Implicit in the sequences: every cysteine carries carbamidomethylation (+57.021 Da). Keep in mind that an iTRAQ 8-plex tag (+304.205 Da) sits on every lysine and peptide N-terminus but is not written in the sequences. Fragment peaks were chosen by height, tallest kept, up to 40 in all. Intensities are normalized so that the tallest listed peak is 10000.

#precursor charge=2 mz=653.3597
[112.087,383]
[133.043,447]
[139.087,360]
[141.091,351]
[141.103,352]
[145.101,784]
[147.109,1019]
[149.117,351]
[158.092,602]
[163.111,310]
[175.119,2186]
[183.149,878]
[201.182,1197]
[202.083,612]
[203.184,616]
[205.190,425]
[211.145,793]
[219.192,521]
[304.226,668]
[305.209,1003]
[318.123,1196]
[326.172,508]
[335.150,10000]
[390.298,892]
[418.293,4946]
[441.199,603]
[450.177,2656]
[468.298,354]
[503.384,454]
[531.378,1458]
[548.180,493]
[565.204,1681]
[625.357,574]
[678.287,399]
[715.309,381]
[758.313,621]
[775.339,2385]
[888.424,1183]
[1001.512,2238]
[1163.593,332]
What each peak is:
175.119,y1 +R
335.150,y2 +C
450.177,y3 +D
565.204,y4 +N[+0.9840]
678.287,y5 +L
775.339,y6 +P
888.424,y7 +L
418.293,b1 +L
531.378,b2 +L
158.092,y1-NH3
318.123,y2-NH3
548.180,y4-NH3
758.313,y6-NH3
390.298,a1
503.384,a2
183.149,internal LP-CO
211.145,internal LP
326.172,internal PLN[+0.9840]
441.199,internal PLN[+0.9840]D
112.087,Imm-R-NH3
133.043,Imm-C(cam)
Top candidate: LLPLN[+0.9840]DCR [99%]
Theoretical neutral mass: 1304.7065 Da
Error: -1.3 ppm
Share of listed intensity explained: 74%
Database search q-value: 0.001
Protein: Cofilin 2 (CFL2, A0A8C2R3H9)
Position in protein: 95-102
Protein's organism: Capra hircus

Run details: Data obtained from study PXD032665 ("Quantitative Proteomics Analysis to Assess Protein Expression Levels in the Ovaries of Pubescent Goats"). Organism: Capra hircus. Experimental condition: strain: Anhui white goat; material: ovary; itraq mix: prepubertal and pubertal ovaries. The proteins had been digested by trypsin. Acquired on Q Exactive HF.